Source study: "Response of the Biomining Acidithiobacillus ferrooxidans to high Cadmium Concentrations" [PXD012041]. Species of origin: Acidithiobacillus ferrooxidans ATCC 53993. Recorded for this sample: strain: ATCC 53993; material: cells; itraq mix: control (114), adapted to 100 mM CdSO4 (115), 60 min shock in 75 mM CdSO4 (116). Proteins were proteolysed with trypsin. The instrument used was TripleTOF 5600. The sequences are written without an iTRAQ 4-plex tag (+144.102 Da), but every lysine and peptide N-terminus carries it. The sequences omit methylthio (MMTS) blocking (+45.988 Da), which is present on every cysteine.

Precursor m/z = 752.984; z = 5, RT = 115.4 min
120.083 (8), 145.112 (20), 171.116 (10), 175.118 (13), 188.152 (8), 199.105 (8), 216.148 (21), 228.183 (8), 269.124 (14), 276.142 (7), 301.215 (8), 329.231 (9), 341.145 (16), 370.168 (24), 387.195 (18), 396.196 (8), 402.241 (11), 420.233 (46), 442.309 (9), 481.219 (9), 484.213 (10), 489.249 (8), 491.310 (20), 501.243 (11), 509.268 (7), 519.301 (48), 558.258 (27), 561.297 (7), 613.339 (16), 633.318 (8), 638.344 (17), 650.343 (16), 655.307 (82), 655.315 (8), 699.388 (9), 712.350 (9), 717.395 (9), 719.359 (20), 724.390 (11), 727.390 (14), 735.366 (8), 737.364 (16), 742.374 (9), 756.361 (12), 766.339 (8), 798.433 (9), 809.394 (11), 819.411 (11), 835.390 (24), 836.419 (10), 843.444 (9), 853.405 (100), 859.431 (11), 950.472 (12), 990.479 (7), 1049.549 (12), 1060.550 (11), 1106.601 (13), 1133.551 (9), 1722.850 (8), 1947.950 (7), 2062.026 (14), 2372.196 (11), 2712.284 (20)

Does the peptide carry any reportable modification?
No modifications to list.

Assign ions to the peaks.
175.118 → y1 +R
387.195 → y3 +PD
501.243 → y4 +N
558.258 → y5 +G
655.315 → y6 +P
756.361 → y7 +T
853.405 → y8 +P
1049.549 → y10 +PV
1133.551 → y30+++
216.148 → b1 +A
420.233 → b3 +FG
519.301 → b4 +V
650.343 → b5 +M
737.364 → b6 +S
950.472 → b8 +VN
719.359 → b12++
1722.850 → b15 +ITA
2372.196 → b19
2712.284 → b22 +PQD
370.168 → y3-NH3
484.213 → y4-NH3
835.390 → y8-H2O
188.152 → a1
491.310 → a4
199.105 → int(PT)
269.124 → int(PGN)
341.145 → int(PQD)
613.339 → int(KPQD)
120.083 → immonium F

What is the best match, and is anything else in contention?
  AFGVMSVNSEDRITAFTEKPQDPVPTPGNPDR | 0.99

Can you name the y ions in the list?
y1, y3, y4, y5, y6, y7, y8, y10 and y30.

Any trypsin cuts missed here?
1, located after R12.